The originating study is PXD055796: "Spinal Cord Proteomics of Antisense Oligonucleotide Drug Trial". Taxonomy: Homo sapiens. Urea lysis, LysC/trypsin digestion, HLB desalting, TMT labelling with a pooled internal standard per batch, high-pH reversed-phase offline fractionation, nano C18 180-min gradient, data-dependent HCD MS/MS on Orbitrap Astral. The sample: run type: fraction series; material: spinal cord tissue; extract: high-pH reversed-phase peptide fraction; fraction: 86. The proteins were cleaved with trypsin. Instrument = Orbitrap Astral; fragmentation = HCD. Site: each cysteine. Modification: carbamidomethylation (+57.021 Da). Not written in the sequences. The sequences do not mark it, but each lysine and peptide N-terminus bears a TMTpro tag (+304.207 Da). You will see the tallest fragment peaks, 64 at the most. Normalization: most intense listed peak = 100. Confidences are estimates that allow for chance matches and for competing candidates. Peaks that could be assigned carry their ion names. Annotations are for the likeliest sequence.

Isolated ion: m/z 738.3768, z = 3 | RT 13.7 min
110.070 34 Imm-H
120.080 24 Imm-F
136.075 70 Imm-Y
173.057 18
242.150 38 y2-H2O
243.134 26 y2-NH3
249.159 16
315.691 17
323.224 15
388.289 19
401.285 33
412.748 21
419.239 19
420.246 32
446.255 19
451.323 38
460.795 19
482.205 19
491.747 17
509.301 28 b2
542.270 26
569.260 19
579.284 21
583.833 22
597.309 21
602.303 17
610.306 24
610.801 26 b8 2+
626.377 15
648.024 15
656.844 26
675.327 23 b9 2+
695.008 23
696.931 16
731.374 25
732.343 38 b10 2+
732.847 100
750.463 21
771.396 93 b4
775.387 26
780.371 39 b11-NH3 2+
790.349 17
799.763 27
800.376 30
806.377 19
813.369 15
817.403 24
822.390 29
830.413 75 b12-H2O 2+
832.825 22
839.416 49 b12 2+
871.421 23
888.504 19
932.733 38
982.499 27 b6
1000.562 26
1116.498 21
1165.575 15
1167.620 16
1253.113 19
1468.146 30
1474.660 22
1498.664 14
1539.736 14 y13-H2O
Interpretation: GFFDPNTHENLTYLQL (fairly high)
Mods: only the fixed ones | Formula: C96[13C]7H150N22[15N]2O30 | Calculated mass: 2212.1125 Da | Matched intensity: 35% | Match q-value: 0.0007 | Neutral mass: 2212.109 Da | Peptide ends: one end was not made by the enzyme | Order not fixed by the main ion series: G1-F2, F3-D4, P5-N6, T7-H8, L11-T12, Y13-L16